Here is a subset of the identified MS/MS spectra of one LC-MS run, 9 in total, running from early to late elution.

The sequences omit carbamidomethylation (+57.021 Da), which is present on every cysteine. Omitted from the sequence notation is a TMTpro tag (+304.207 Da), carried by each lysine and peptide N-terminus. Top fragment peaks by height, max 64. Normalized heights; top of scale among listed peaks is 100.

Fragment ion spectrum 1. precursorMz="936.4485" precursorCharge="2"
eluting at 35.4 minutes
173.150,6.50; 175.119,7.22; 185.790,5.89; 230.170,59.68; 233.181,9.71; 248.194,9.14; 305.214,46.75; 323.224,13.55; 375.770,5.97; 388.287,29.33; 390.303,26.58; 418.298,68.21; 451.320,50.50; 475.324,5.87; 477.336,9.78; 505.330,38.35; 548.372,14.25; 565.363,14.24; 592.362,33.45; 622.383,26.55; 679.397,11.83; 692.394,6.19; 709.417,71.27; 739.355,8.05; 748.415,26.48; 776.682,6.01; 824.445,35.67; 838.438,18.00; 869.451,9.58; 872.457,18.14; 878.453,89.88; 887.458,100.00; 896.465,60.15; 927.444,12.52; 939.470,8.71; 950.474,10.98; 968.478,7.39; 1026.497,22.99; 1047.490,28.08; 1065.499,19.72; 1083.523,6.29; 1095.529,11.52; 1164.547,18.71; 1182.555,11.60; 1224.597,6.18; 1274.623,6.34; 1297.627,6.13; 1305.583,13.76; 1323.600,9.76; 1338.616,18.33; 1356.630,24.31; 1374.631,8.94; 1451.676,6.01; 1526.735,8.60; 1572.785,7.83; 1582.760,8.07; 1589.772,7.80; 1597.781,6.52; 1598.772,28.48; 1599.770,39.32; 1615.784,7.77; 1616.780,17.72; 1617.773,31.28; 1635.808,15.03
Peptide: LSSSS(+79.97)SN(+0.98)DSGNK
Assignment confidence: probable, 90%
Could also be: -
Intensity explained: 51% | Protein: Neuroblast differentiation-associated protein AHNAK (AHNAK, Q09666) | Neutral mass: 1870.882 Da | Stretches of unproven order: none
Annotation:
cleaved tag	305.214
a1	390.303
b1	418.298
y1	451.320
a2	477.336
b2	505.330
y2	565.363
b3	592.362
y3	622.383
b4	679.397
y4-NH3	692.394
y4	709.417
b5-H3PO4	748.415
y5	824.445
prec-H3PO4²⁺	887.458
prec-H2O²⁺	927.444
y6	939.470
b7-H3PO4	950.474
y7	1026.497
b8-H3PO4	1065.499
y8-H3PO4	1095.529
y9-H3PO4	1182.555
b11-H3PO4	1323.600
y11-H3PO4	1356.630

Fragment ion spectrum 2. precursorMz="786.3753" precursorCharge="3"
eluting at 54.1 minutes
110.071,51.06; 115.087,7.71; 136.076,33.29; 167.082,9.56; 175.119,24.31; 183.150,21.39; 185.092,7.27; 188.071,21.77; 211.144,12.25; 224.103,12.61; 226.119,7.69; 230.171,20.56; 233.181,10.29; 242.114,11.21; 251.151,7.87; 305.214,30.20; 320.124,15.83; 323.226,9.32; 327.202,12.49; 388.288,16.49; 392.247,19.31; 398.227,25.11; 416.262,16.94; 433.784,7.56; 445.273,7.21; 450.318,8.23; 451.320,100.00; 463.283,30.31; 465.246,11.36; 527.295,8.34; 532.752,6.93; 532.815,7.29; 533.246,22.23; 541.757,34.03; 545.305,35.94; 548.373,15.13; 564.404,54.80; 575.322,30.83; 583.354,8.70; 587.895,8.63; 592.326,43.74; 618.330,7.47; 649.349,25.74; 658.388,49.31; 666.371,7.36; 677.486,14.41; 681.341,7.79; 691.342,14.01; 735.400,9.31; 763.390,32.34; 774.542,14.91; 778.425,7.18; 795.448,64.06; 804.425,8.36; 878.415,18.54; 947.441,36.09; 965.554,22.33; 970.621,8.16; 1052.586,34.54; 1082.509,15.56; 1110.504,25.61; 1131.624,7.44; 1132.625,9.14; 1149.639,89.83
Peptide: SAEGNDS(+79.97)YPSGIHLELQR
Assignment confidence: confident, 99%
Could also be: -
Intensity explained: 61% | Protein: Sulfate transporter (SLC26A2, P50443) | Neutral mass: 2356.104 Da | Cleavage: one end was not made by the enzyme | Stretches of unproven order: S7-Y8, G11-I12, L16-Q17
Annotation:
immonium H	110.071
immonium Y	136.076
PS-H2O internal	167.082
y1	175.119
PS internal	185.092
PSG-H2O internal	224.103
PSG internal	242.114
IH internal	251.151
cleaved tag	305.214
b1	392.247
y6²⁺	398.227
y3	416.262
b2-H2O	445.273
b2	463.283
y4-H2O	527.295
y4	545.305
y10²⁺	575.322
b3	592.326
b4	649.349
y5	658.388
a5	735.400
b5	763.390
y6-NH3	778.425
y6	795.448
b6	878.415
b7-H3PO4	947.441
y8	965.554
y9	1052.586
b8-H3PO4	1110.504
y10-H2O	1131.624
y10-H2O iso1	1132.625
y10	1149.639

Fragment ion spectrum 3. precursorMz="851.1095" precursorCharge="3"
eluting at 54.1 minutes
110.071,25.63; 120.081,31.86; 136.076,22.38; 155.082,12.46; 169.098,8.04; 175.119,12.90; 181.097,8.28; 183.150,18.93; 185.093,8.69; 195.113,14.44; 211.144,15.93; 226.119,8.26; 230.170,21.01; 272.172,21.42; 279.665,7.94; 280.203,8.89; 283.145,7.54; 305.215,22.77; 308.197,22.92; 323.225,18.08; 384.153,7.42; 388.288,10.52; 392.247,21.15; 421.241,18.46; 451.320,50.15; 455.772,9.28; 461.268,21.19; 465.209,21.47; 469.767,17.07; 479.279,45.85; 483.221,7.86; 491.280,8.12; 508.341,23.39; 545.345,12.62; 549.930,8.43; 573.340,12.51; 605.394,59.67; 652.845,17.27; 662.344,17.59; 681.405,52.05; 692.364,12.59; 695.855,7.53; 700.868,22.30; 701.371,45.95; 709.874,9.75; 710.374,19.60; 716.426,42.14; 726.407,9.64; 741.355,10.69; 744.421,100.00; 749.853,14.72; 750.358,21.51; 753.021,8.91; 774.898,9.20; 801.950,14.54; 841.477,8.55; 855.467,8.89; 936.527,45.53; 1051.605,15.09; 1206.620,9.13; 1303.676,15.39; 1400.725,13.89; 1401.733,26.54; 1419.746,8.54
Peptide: SSPPAPPLPPGSGS(+79.97)PGTPQALPR picked at isotope +2
Assignment confidence: probable, 90%
Could also be: SSPPAPPLPPGS(+79.97)GSPGTPQALPR picked at isotope +2 [unlikely, 10%]
Intensity explained: 49% | Protein: SH3 domain-binding protein 1 (SH3BP1, Q9Y3L3) | Neutral mass: 2550.307 Da (M+2 peak) | Stretches of unproven order: P3-A5, P7-L8, P9-S14, P15-T17, P18-L21
Annotation (first sequence):
y1	175.119
y2	272.172
cleaved tag	305.215
PPL internal	308.197
b1	392.247
b2-H2O	461.268
b2	479.279
PPAPPL internal	573.340
y6	681.405
y15-H3PO4²⁺	700.868
y15-H3PO4²⁺ iso1	701.371
a5	716.426
b5-H2O	726.407
b5	744.421
y15²⁺	749.853
y15²⁺ iso1	750.358
b6	841.477
y9	936.527
b8	1051.605
y13-H3PO4	1206.620
y14-H3PO4	1303.676
y15-H3PO4	1400.725
y15-H3PO4 iso1	1401.733

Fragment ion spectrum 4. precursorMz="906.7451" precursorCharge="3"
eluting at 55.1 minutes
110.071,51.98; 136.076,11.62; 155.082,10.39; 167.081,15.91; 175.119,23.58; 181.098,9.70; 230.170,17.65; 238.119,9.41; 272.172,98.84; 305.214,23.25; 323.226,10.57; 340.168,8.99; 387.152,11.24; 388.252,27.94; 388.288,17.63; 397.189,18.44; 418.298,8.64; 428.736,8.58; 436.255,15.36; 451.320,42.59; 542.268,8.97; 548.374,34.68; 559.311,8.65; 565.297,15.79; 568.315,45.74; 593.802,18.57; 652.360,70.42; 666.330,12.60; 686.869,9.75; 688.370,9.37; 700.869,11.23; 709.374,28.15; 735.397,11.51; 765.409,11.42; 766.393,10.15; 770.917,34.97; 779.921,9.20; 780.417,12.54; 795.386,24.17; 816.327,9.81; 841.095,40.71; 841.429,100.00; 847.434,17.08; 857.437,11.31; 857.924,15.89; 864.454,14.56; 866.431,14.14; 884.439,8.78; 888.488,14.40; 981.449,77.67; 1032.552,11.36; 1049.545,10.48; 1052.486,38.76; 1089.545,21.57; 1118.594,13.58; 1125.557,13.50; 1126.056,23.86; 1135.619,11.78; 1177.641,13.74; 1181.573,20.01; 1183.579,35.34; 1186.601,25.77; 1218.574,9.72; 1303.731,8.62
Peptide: METEADAPS(+79.97)PAPS(+79.97)LGERLEPR picked at isotope +1
Assignment confidence: confident, 99%
Could also be: -
Intensity explained: 35% | Protein: Chromodomain-helicase-DNA-binding protein 3 (CHD3, Q12873) | Neutral mass: 2717.213 Da (M+1 peak) | Stretches of unproven order: T3-E4, P8-L14, G15-E19
Annotation:
y1	175.119
y2	272.172
cleaved tag	305.214
EADA internal	387.152
y7²⁺	428.736
b1	436.255
b2	565.297
y10-H3PO4²⁺	568.315
y12-H3PO4²⁺	652.360
b4	795.386
b5	866.431
b6	981.449
b7	1052.486
y10-H3PO4	1135.619
b9-H3PO4	1218.574

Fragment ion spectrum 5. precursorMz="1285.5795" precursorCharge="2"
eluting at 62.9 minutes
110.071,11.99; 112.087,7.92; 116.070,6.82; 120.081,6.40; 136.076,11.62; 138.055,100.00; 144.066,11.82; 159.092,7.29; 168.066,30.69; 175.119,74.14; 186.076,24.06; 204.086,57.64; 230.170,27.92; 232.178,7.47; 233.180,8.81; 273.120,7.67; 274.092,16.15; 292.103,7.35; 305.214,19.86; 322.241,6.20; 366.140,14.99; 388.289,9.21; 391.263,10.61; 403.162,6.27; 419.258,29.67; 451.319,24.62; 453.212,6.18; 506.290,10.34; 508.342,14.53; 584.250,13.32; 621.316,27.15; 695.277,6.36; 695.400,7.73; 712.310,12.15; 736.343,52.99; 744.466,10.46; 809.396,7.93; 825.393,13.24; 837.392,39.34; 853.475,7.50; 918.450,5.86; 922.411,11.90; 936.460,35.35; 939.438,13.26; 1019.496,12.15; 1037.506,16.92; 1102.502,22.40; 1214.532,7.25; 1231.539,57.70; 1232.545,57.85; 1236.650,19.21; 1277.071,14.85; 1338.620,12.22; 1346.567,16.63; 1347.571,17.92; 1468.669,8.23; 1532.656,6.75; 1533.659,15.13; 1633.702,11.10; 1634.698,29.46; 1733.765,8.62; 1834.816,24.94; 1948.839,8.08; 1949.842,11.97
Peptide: NSDDTVTWDEYNIQMYDR picked at isotope +1
Assignment confidence: confident, 99%
Could also be: -
Intensity explained: 59% | Protein: Reticulocalbin-2 (RCN2, Q14257) | Neutral mass: 2569.144 Da (M+1 peak) | Stretches of unproven order: Y16-D17
Annotation:
immonium R-NH3	112.087
immonium Y	136.076
immonium W	159.092
y1	175.119
y2-NH3	273.120
cleaved tag	305.214
a1	391.263
TWD internal	403.162
b1	419.258
y3	453.212
b2	506.290
y4	584.250
b3	621.316
y5-NH3	695.277
y5	712.310
b4	736.343
a5	809.396
y6	825.393
b5	837.392
b6-H2O	918.450
y7-NH3	922.411
b6	936.460
y7	939.438
b7-H2O	1019.496
b7	1037.506
y8	1102.502
y9	1231.539
y9 iso1	1232.545
b9	1338.620
y10	1346.567
y10 iso1	1347.571
y11	1532.656
y11 iso1	1533.659
y12	1633.702
y12 iso1	1634.698
y15	1948.839
y15 iso1	1949.842

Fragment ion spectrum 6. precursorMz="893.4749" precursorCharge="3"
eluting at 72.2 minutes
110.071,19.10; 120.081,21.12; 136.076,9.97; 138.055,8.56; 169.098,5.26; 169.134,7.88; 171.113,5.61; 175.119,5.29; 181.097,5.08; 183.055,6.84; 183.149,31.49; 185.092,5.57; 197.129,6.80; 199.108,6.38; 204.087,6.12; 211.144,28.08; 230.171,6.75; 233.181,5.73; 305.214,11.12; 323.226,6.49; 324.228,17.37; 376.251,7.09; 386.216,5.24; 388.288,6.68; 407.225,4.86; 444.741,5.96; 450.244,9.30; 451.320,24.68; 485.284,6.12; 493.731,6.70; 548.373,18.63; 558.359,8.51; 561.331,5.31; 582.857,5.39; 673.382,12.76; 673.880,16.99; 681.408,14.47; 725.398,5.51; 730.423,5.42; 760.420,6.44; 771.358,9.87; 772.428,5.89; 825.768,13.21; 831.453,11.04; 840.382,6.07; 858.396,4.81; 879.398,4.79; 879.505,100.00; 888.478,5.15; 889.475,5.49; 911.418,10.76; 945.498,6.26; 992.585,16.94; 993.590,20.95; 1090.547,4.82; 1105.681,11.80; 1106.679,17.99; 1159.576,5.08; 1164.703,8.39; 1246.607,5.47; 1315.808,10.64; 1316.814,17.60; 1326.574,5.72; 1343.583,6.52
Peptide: AS(+79.97)LDSAGGSGSSPILLPTPVVGGPR picked at isotope +2
Assignment confidence: confident, 99%
Could also be: -
Intensity explained: 50% | Protein: Rhotekin (RTKN, Q9BST9) | Neutral mass: 2677.403 Da (M+2 peak) | Stretches of unproven order: S2-D4, A6-S12, P13-I14, P17-T18, P19-V20, G22-P24
Annotation:
y1	175.119
cleaved tag	305.214
PIL internal	324.228
b1	376.251
y4	386.216
y5	485.284
b3-H3PO4	558.359
b4-H3PO4	673.382
y7	681.408
b5-H3PO4	760.420
b4	771.358
b6-H3PO4	831.453
b5-H2O	840.382
b5	858.396
y9	879.505
b7-H3PO4	888.478
b7-H3PO4 iso1	889.475
b6-H2O	911.418
b8-H3PO4	945.498
y10	992.585
y10 iso1	993.590
y11	1105.681
y11 iso1	1106.679
y13	1315.808
y13 iso1	1316.814
b12-H2O	1343.583

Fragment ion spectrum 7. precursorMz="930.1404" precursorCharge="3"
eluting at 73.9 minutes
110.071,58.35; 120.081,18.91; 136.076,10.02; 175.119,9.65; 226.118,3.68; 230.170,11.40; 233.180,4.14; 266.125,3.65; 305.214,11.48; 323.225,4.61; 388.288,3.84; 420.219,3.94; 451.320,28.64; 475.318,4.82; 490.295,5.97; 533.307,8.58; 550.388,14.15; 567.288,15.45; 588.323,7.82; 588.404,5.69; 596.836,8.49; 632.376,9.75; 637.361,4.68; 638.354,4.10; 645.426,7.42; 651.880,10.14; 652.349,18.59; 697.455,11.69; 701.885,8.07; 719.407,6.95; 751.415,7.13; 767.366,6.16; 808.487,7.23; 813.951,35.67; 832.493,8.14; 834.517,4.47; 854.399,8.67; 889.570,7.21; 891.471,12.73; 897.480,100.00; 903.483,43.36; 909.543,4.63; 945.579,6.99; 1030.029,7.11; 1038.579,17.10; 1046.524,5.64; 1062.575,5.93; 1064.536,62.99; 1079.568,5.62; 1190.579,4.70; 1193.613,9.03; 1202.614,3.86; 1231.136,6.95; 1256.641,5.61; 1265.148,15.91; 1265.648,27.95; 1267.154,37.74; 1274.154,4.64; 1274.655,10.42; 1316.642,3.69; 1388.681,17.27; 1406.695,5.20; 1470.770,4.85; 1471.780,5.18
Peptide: PMVSLLGSGRPTGS(+79.97)PLSAEFSGTR
Assignment confidence: confident, 99%
Could also be: -
Intensity explained: 44% | Protein: Tensin-3 (TNS3, Q68CZ2) | Neutral mass: 2787.399 Da | Stretches of unproven order: P1-M2, G7-R10, P11-S14, P15-L16, A18-E19, S21-T23
Annotation:
immonium F	120.081
y1	175.119
cleaved tag	305.214
y4	420.219
b2	533.307
y5	567.288
b3	632.376
b10²⁺	651.880
b4	719.407
y7	767.366
b14-H3PO4²⁺	813.951
b5	832.493
y8	854.399
prec-H3PO4³⁺	897.480
b6	945.579
y21-H3PO4²⁺	1030.029
y10-H2O	1046.524
b19-H3PO4²⁺	1062.575
y10	1064.536
y22-H3PO4²⁺	1079.568
y12-H3PO4	1190.579
y14-H3PO4	1388.681

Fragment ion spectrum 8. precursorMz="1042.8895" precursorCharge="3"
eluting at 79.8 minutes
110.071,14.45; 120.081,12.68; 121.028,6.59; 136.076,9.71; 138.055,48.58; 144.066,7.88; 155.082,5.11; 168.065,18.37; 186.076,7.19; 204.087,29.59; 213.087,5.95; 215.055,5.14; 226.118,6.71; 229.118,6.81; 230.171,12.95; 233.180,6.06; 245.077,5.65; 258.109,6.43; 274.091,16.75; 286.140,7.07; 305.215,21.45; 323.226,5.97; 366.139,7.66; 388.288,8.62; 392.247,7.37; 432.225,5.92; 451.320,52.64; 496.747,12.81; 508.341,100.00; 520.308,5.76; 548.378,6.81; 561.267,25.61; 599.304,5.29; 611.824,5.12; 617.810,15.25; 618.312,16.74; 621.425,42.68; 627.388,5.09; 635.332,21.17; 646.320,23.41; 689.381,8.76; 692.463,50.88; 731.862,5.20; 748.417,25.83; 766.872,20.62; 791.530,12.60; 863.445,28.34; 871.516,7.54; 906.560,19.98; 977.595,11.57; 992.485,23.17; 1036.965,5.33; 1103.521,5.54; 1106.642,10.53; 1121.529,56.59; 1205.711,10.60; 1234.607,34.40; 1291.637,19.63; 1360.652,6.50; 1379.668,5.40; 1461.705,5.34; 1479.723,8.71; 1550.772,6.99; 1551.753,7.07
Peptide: SQDLDEELGSTAAGEIVEADVAIGK picked at isotope +1
Assignment confidence: confident, 99%
Could also be: -
Intensity explained: 60% | Protein: Bromodomain-containing protein 8 (BRD8, Q9H0E9) | Neutral mass: 3125.647 Da (M+1 peak) | Stretches of unproven order: S10-T11, A12-I16
Annotation:
DL internal	229.118
DE internal	245.077
AGE internal	258.109
ADV internal	286.140
cleaved tag	305.215
b1	392.247
y1	451.320
y2	508.341
b2	520.308
b3-NH3	618.312
y3	621.425
b3	635.332
y4	692.463
b4	748.417
y5	791.530
b5	863.445
y6	906.560
y7	977.595
b6	992.485
b7-H2O	1103.521
y8	1106.642
b7	1121.529
y9	1205.711
b8	1234.607
b9	1291.637
b10-H2O	1360.652
b11-H2O	1461.705
b11	1479.723

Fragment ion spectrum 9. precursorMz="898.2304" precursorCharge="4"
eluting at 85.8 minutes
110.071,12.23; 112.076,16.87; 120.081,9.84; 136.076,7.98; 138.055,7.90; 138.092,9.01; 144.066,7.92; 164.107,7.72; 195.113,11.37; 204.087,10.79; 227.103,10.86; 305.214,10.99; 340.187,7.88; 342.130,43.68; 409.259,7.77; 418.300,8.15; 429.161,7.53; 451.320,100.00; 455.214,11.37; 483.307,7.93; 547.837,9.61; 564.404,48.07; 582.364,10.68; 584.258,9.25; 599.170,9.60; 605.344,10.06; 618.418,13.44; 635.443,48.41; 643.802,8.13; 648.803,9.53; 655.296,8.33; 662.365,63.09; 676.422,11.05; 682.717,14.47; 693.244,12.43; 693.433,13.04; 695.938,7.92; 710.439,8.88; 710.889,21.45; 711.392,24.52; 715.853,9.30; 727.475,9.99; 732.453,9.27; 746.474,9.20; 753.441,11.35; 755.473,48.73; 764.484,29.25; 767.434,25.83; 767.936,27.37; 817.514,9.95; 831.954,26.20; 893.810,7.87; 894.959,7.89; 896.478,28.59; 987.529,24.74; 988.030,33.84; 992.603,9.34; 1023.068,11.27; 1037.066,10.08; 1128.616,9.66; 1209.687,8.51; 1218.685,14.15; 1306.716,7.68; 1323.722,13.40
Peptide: ISLHPIEDNPIEEIS(+79.97)VLSPEDLEAIK picked at isotope +1
Assignment confidence: probable, 90%
Could also be: ISLHPIEDNPIEEISVLS(+79.97)PEDLEAIK picked at isotope +1 [unlikely, 10%]
Intensity explained: 73% | Protein: Structural maintenance of chromosomes protein 4 (SMC4, Q9NTJ3) | Neutral mass: 3588.892 Da (M+1 peak) | Stretches of unproven order: S2-L3, P5-I6, I14-S18, P19-E20, D21-L22
Annotation (first sequence):
immonium H	110.071
PE internal	227.103
cleaved tag	305.214
PIE internal	340.187
PED internal	342.130
b1	418.300
SPED internal	429.161
y1	451.320
PIED internal	455.214
b6²⁺	483.307
b7²⁺	547.837
y2	564.404
PEDLE internal	584.258
b8²⁺	605.344
b3	618.418
y3	635.443
PEDLEA internal	655.296
b9²⁺	662.365
b10²⁺	710.889
b10²⁺ iso1	711.392
a4	727.475
y4-H2O	746.474
b4	755.473
y4	764.484
b11²⁺	767.434
b11²⁺ iso1	767.936
b12²⁺	831.954
b13²⁺	896.478
b15-H3PO4²⁺	987.529
b15-H3PO4²⁺ iso1	988.030
y6	992.603
b16-H3PO4²⁺	1037.066
b8	1209.687
y8	1218.685
b9	1323.722

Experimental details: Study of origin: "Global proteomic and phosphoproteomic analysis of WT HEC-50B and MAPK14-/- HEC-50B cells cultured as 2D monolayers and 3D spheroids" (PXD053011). Sampled organism(s): Homo sapiens. The sample: strain: HEC-50B; material: cells; time: 12 days culture; extract: phosphopeptides (Fe-NTA enrichment); mixed conditions: wild type and MAPK14 knockout, 2D monolayer and 3D spheroid; fraction: 2. Enzyme used for proteolysis: trypsin. Data were collected with HCD fragmentation on Orbitrap Exploris 480.